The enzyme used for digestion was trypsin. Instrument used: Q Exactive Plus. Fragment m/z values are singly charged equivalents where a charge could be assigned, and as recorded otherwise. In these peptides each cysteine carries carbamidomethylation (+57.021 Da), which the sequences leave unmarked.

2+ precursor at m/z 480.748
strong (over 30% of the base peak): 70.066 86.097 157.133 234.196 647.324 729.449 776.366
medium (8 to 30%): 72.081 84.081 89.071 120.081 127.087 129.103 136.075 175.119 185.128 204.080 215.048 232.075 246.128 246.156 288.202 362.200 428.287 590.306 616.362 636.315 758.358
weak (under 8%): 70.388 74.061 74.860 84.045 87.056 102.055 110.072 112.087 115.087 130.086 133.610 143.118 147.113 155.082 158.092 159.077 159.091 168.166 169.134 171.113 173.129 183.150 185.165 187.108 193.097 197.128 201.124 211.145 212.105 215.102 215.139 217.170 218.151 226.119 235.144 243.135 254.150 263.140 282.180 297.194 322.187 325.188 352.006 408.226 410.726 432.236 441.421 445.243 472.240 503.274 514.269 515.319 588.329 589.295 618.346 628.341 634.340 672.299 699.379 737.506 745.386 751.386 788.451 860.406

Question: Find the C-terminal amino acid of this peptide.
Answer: Arginine, symbol R.

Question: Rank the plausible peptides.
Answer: ALEGSAWAR 99%

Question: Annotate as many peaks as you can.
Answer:
86.097 imm. L/I
776.366 y(7)
157.133 a(2)
647.324 y(6)
185.128 b(2)
175.119 y(1)
590.306 y(5)
246.156 y(2)
758.358 y(7)-H2O
102.055 imm. E
432.236 y(3)
84.045 imm. E-H2O
112.087 imm. R-NH3
503.274 y(4)
159.091 imm. W
158.092 y(1)-NH3
472.240 precursor-NH3^2

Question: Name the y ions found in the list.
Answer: y1, y2, y3, y4, y5, y6 and y7.

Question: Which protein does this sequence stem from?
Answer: Gamma-glutamylputrescine synthetase PuuA (puuA_3, A0A080VRN4), residues 409 to 417 (not unique: other genes encoding it, 4).

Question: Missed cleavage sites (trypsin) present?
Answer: Missed sites: 0.